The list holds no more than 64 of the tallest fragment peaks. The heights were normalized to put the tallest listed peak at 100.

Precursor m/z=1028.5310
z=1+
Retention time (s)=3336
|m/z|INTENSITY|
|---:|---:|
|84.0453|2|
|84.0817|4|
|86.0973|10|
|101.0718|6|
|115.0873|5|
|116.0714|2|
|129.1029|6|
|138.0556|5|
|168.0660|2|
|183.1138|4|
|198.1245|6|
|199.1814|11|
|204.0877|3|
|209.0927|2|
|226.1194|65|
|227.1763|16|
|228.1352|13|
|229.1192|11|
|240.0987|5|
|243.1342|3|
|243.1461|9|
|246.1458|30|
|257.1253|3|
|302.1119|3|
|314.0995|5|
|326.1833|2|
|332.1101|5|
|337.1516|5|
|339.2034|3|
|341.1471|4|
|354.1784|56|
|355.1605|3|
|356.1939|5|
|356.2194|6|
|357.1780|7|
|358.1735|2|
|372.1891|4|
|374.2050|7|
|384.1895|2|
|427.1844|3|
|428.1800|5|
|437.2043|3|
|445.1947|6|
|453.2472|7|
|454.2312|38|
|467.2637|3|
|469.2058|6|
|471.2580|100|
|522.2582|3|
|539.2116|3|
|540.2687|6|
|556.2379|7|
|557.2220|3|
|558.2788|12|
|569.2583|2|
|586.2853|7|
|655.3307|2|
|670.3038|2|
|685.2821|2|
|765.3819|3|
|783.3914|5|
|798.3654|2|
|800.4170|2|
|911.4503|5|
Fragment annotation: y(2) (246.1458); y(3) (374.2050); y(4) (471.2580); y(5) (586.2853); b(2) (227.1763); b(3) (356.2194); b(5) (558.2788); b(6) (655.3307); b(7) (783.3914); b(8) (911.4503); y(2)-H2O (228.1352); y(3)-H2O (356.1939); y(4)-H2O (453.2472); y(4)-NH3 (454.2312); y(5)-NH3 (569.2583); b(5)-H2O (540.2687); b(7)-H2O (765.3819); a(2) (199.1814); internal PQ-CO (198.1245); internal PQ (226.1194); internal LE (243.1342); internal QQ (257.1253); internal ESD-H2O (314.0995); internal ESD (332.1101); internal DPQ (341.1471); internal PQQ (354.1784); internal SDPQ (428.1800); internal LESD (445.1947); internal DPQQ (469.2058); E-H2O immonium (84.0453); L/I immonium (86.0973); Q immonium (101.0718)
Top hit: ILESDPQQV
Confidence: secure, 99%
Modified residues: none
Chemical formula: C44H73N11O17
Monoisotopic mass: 1027.5186 Da
Precursor mass error: +5.0 ppm
Intensity explained: 79%
Bond coverage: 7 of 8
Residues the ladder does not order: none

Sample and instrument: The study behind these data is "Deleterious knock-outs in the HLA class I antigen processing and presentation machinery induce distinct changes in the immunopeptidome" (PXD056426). The biological material was derived from Homo sapiens. Sample conditions: strain: HAP1; material: cultured cells; extract: HLA class I immunopeptides (W6/32 immunoprecipitation). Keep in mind that nobody digested this sample with a protease before measuring it. For these measurements the instrument was Q Exactive HF and fragmentation was done by HCD.